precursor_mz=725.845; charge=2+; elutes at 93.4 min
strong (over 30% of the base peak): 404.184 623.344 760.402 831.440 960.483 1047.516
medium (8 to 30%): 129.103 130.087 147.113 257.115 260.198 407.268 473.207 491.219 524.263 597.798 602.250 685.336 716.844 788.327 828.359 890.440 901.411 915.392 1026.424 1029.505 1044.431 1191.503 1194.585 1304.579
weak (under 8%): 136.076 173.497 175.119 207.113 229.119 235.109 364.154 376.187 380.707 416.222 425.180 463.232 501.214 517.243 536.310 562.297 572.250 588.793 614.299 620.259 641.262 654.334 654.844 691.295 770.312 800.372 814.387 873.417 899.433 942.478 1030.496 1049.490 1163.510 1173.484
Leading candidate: [Formyl]-DLFSEAHSEFLK
Confidence: 90%
PTMs: formylation on the N-terminus
Chemical formula: C66H95N15O22
Theoretical neutral mass: 1449.6776 Da
Intensity explained: 83%
Backbone bonds with an ion: 11 of 11
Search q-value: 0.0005
Residues the ladder does not order: none
Marked peaks:
147.113  y1
260.198  y2
407.268  y3
536.310  y4
623.344  y5
760.402  y6
380.707  y6^2+
831.440  y7
416.222  y7^2+
960.483  y8
1047.516  y9
524.263  y9^2+
1194.585  y10
597.798  y10^2+
654.334  y11^2+
257.115  b2
404.184  b3
491.219  b4
620.259  b5
691.295  b6
828.359  b7
915.392  b8
1044.431  b9
1191.503  b10
1304.579  b11
129.103  y1-H2O
130.087  y1-NH3
942.478  y8-H2O
1029.505  y9-H2O
1030.496  y9-NH3
588.793  y10-H2O^2+
473.207  b4-H2O
602.250  b5-H2O
1026.424  b9-H2O
1173.484  b10-H2O
229.119  a2
376.187  a3
1163.510  a10
716.844  p-H2O^2+
207.113  int. FS-CO
235.109  int. FS
364.154  int. FSE
425.180  int. SEAH
501.214  int. HSEF

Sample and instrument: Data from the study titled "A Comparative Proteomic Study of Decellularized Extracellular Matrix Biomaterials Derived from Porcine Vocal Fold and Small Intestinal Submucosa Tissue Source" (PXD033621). The origin of the sample is Sus scrofa. Sample details: material: vocal fold; treatment: decellularized. Protein cleavage by trypsin. Instrument used: Orbitrap Fusion.